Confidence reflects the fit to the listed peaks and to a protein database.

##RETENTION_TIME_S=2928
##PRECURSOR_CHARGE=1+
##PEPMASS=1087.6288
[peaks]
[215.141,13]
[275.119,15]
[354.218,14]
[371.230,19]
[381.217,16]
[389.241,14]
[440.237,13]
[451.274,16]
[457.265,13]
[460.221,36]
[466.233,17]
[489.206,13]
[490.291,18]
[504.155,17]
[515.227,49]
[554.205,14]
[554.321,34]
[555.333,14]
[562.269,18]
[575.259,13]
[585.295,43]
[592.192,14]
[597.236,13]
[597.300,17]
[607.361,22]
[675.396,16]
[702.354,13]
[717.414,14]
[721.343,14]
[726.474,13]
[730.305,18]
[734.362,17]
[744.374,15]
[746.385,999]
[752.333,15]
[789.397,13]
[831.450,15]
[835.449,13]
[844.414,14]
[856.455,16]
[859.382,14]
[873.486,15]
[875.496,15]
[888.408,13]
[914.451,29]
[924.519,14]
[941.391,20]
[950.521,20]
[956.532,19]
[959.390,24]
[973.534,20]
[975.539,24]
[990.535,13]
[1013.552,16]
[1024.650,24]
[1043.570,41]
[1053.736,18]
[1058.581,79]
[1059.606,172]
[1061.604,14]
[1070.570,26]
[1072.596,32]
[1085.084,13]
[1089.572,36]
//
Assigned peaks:
- 746.385: b6
- 554.321: y5
- 1070.570: precursor-NH3
- 371.230: b3
- 956.532: b8
- 856.455: y7-NH3
- 873.486: y7
- 555.333: y5 isotope
- 215.141: b2
- 457.265: y4
Suggested sequence: TIRYPDPLI - 99%
Elemental formula: C51H82N12O14; Calculated mass: 1086.6073 Da; Precursor error: +13.0 ppm; Share of listed intensity explained: 49%; Backbone bonds with an ion: 6 of 8; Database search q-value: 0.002; Precursor neutral mass: 1086.622 Da

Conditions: The specimen is from Homo sapiens. Recorded for this sample: material: pancreatic islets; clinical group: non-diabetic donor; treatment: none (untreated); extract: HLA class I-bound peptides (W6/32 immunoprecipitation). Protease treatment was omitted before the peptides were measured. Instrument = timsTOF SCP.